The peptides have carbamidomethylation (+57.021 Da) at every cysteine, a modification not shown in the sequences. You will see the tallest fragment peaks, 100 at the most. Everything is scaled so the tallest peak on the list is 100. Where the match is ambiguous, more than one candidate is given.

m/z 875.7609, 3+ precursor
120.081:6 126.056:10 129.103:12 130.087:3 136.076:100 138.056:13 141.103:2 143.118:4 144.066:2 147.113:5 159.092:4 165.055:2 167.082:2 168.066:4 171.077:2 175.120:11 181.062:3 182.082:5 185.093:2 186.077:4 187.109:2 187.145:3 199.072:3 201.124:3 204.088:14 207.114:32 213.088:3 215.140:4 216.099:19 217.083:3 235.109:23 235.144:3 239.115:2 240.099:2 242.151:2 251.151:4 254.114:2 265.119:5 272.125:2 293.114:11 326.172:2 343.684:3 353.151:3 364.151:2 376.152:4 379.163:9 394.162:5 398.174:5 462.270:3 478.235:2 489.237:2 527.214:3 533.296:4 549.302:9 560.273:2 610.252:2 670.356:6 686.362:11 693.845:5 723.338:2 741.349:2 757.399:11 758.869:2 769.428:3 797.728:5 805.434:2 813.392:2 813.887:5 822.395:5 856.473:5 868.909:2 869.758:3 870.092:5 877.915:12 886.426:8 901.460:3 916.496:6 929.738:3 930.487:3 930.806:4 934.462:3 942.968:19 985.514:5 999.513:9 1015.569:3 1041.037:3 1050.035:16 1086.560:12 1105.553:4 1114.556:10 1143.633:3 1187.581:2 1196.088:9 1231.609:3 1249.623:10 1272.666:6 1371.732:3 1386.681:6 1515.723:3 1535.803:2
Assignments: 175.120 [y1 +R]; 462.270 [y4 +TSV]; 549.302 [y5 +S]; 686.362 [y6 +H]; 343.684 [y6(2+)]; 757.399 [y7 +A]; 856.473 [y8 +V]; 985.514 [y9 +E]; 1086.560 [y10 +T]; 1249.623 [y11 +Y]; 1386.681 [y12 +H]; 693.845 [y12(2+)]; 1515.723 [y13 +E]; 822.395 [y14(2+) +Q]; 886.426 [y15(2+) +Q]; 942.968 [y16(2+) +L]; 999.513 [y17(2+) +L]; 1050.035 [y18(2+) +T]; 1114.556 [y19(2+) +E]; 1196.088 [y20(2+) +Y]; 797.728 [y20(3+)]; 1231.609 [y21(2+) +A]; 235.109 [b2 +YA]; 398.174 [b3 +Y]; 527.214 [b4 +E]; 741.349 [b6 +TL]; 813.392 [y14-H2O(2+)]; 813.887 [y14-NH3(2+)]; 877.915 [y15-NH3(2+)]; 934.462 [y16-NH3(2+)]; 1041.037 [y18-H2O(2+)]; 1105.553 [y19-H2O(2+)]; 1187.581 [y20-NH3(2+)]; 610.252 [b5-H2O]; 723.338 [b6-H2O]; 207.114 [a2]; 869.758 [precursor-H2O(3+)]; 870.092 [precursor-NH3(3+)]; 187.109 [internal-SV]; 187.145 [internal-TL-CO]; 215.140 [internal-TL]; 242.151 [internal-LQ]; 265.119 [internal-YT]; 293.114 [internal-YE]; 364.151 [internal-AYE]; 376.152 [internal-YET-H2O]; 394.162 [internal-YET]; 136.076 [immonium Y]
Best match: YAYETLLQQEHYTEVAHSTSVR 0.99
Mods: none
Precursor error: +3.9 ppm
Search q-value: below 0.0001
Measured neutral mass: 2624.261 Da
Stretches of unproven order: T19-V21

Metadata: This one is from Bombyx mori. Conditions of this sample: extract: HILIC glycopeptide enrichment, trypsin in-solution digest. The protease used was trypsin. MS instrument: Q Exactive HF | fragmentation: HCD.